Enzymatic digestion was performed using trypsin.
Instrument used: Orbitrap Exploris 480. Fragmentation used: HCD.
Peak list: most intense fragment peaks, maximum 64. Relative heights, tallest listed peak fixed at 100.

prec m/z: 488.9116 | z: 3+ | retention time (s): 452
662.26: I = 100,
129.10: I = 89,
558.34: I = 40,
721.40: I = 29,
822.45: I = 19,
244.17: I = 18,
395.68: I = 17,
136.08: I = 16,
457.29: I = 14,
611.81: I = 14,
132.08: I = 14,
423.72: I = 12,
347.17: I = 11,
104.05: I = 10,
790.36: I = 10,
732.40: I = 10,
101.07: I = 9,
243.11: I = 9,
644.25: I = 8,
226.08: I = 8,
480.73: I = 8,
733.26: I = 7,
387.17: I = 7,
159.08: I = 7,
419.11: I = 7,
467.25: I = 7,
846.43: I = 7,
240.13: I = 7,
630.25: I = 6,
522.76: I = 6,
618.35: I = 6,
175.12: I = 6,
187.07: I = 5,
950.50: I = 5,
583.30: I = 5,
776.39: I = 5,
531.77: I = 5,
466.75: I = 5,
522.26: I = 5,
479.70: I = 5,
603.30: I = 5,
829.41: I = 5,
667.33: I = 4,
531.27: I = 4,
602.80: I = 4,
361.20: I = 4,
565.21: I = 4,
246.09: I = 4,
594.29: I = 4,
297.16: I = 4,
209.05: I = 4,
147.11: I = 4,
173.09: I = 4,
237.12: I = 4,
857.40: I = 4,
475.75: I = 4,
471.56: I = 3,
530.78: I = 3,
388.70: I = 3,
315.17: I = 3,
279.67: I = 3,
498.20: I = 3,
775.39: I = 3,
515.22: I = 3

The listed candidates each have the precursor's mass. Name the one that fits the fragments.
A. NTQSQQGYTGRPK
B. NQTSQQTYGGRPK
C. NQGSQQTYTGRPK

NQGSQQTYTGRPK, option C.

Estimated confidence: 99%
What each peak is:
Q immonium	101.07
y1-H2O	129.10
Y immonium	136.08
y1	147.11
b2-NH3	226.08
b2	243.11
y2	244.17
y5(2+)	279.67
y6(2+)	361.20
b4	387.17
y4	457.29
y8-H2O(2+)	466.75
y8-NH3(2+)	467.25
y8(2+)	475.75
b5-NH3	498.20
b5	515.22
y9-H2O(2+)	530.78
y9-NH3(2+)	531.27
y9-NH3(2+) 13C	531.77
y5	558.34
y10(2+)	583.30
y11-H2O(2+)	602.80
y11-NH3(2+)	603.30
y11(2+)	611.81
y12-NH3(2+)	667.33
y6	721.40
y7	822.45
y8	950.50
Probably co-isolated: GEKPCDCPK [z=2] - b2 187.07, y3 347.17, b6 630.25, y6 662.26, b7 733.26, y7 790.36